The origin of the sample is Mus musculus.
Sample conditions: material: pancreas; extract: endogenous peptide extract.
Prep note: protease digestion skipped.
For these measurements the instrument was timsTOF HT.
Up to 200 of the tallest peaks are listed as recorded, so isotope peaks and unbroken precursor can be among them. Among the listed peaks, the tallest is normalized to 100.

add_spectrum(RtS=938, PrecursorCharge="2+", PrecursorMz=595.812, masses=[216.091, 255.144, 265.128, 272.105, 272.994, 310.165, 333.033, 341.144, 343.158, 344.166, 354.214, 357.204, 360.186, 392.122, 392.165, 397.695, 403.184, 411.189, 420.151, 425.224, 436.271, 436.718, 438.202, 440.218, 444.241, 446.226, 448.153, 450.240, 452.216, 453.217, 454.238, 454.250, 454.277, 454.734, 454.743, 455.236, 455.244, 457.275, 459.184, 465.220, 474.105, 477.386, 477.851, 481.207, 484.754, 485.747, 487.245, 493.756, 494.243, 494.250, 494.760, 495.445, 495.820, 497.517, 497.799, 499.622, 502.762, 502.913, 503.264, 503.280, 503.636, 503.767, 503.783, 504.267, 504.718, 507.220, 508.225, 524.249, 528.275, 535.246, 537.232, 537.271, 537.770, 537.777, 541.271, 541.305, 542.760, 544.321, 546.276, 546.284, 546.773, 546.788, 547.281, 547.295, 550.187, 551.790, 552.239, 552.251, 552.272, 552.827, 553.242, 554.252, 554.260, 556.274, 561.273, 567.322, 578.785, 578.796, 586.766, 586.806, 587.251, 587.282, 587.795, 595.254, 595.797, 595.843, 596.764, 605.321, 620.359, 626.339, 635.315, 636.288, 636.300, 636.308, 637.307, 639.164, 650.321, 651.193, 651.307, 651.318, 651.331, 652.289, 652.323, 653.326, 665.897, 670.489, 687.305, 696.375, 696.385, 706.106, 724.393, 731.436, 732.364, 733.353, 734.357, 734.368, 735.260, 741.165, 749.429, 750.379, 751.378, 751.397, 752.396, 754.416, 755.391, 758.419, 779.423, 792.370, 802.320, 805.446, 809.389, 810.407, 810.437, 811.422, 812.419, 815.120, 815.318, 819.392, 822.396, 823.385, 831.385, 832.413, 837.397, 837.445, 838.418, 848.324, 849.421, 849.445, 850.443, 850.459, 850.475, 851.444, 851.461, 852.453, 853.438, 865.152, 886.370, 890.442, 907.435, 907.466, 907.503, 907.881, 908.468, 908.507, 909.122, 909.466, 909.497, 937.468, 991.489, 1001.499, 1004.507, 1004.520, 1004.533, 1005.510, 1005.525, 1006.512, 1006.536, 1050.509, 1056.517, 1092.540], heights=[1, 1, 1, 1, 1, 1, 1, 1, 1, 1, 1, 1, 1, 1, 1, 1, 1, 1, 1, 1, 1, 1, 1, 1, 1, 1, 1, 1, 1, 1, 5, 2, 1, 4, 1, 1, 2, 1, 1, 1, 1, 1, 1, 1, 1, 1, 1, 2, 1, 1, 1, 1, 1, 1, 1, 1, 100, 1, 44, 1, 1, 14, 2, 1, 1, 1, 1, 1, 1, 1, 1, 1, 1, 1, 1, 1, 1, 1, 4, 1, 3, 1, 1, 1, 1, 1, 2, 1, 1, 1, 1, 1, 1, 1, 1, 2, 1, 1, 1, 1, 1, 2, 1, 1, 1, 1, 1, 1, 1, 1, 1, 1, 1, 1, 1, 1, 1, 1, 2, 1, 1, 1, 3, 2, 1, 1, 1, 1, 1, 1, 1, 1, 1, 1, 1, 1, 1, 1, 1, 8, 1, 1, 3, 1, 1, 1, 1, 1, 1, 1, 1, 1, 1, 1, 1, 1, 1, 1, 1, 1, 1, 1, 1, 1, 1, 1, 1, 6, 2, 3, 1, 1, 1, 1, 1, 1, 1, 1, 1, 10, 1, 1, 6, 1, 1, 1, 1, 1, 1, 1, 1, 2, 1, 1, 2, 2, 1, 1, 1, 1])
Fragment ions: {"255.144": "y2", "354.214": "y3", "567.322": "y5", "696.375": "y6", "810.407": "y7", "907.466": "y8", "454.238": "y8++", "1004.520": "y9", "502.762": "y9++", "546.276": "y10++", "837.397": "b8", "890.442": "y8-NH3", "493.756": "y9-H2O++", "494.250": "y9-NH3++", "537.271": "y10-H2O++", "819.392": "b8-H2O", "586.806": "parent-H2O++", "341.144": "int PNE", "438.202": "int PPNE", "552.239": "int PPNEN", "554.260": "int PNENV", "651.307": "int PPNENV", "653.326": "int PNENVV", "503.264": "y9++ isotope", "503.767": "y9++ 2nd isotope", "504.267": "y9++ 3rd isotope", "537.770": "y10-H2O++ isotope", "537.777": "y10-H2O++ isotope", "546.773": "y10++ isotope", "908.468": "y8 isotope", "909.466": "y8 2nd isotope", "1005.525": "y9 isotope", "1006.536": "y9 2nd isotope"}
Best candidate: VSPPNENVVVH (99%)
Matched intensity: 60%
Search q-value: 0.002
Residues the ladder does not order: N7-V8, V10-H11